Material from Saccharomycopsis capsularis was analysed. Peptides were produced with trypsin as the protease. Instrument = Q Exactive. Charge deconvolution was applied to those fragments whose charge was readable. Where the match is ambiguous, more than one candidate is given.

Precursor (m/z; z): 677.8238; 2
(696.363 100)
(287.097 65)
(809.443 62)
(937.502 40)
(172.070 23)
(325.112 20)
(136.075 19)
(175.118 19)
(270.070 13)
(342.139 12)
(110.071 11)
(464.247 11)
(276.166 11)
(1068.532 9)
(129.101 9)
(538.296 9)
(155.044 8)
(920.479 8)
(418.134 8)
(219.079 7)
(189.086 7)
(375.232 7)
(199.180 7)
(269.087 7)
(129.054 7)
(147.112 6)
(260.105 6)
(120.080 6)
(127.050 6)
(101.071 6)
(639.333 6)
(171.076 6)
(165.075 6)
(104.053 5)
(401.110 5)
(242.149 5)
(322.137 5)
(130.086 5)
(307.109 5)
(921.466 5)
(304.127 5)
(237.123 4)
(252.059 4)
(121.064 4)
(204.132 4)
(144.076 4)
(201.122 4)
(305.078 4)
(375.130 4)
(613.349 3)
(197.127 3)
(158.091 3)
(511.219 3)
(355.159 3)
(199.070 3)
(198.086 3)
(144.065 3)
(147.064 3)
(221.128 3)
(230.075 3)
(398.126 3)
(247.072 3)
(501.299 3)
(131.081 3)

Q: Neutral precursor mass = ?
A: It is 1353.633 Da, since (m/z − 1.00728) × 2 gives that value.

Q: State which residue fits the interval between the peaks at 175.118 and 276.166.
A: Gap of 101.048 observed, consistent with residue mass 101.048 for threonine (T).

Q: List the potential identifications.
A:
#1 GNDMQIGTYVTR	99%

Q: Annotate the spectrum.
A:
101.071 Imm-Q
104.053 Imm-M
136.075 Imm-Y
144.076 a2
155.044 b2-NH3
158.091 y1-NH3
172.070 b2
175.118 y1
201.122 int VT
219.079 int DM-CO
230.075 int ND
242.149 int QI
247.072 int DM
260.105 int MQ
269.087 b3-H2O
270.070 b3-NH3
276.166 y2
287.097 b3
304.127 int GTY-H2O
322.137 int GTY
375.130 int DMQ
375.232 y3
401.110 b4-NH3
418.134 b4
538.296 y4
639.333 y5
696.363 y6
809.443 y7
920.479 y8-NH3
937.502 y8
1068.532 y9

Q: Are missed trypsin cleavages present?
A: Zero.

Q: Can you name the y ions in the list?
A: y1, y2, y3, y4, y5, y6, y7, y8 and y9.

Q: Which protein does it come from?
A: NADH-ubiquinone oxidoreductase 78 kDa subunit, mitochondrial (DASC09_024410, A0AAV5QKI3, Saccharomycopsis crataegensis), residues 202 to 213.